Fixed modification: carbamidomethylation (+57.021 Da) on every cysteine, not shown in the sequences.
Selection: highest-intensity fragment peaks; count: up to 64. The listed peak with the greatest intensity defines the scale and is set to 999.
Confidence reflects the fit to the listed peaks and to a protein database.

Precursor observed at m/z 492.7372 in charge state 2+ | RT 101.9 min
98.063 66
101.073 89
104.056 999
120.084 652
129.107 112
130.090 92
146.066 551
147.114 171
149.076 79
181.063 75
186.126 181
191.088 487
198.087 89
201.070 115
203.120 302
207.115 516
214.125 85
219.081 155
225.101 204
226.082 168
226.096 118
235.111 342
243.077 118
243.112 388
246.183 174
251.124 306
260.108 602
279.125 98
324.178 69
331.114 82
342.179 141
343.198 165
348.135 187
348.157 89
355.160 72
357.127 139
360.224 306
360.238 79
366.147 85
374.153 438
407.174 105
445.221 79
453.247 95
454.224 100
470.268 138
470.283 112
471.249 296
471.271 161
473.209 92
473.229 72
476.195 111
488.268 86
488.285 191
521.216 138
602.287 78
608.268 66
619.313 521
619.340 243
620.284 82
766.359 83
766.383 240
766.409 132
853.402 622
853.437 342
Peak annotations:
- 147.114: y1
- 191.088: a2
- 201.070: b2-H2O
- 219.081: b2
- 246.183: y2
- 342.179: int. QNV
- 343.198: y3-NH3
- 348.135: b3-H2O
- 360.224: y3
- 366.147: b3
- 374.153: int. MQN
- 407.174: int. FMQ
- 471.249: y4-NH3
- 488.285: y4
- 521.216: int. FMQN
- 602.287: y5-NH3
- 619.313: y5
- 766.383: y6
- 853.437: y7
Top candidate: MSFMQNVK (99%)
Formula: C42H69N11O12S2; Theoretical neutral mass: 983.4569 Da; Matched intensity: 32%; Cleavages seen: 7 of 7; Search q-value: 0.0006

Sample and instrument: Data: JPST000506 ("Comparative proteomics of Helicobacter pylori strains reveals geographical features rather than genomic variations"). Conditions of this sample: organism: Helicobacter pylori. Protease: trypsin.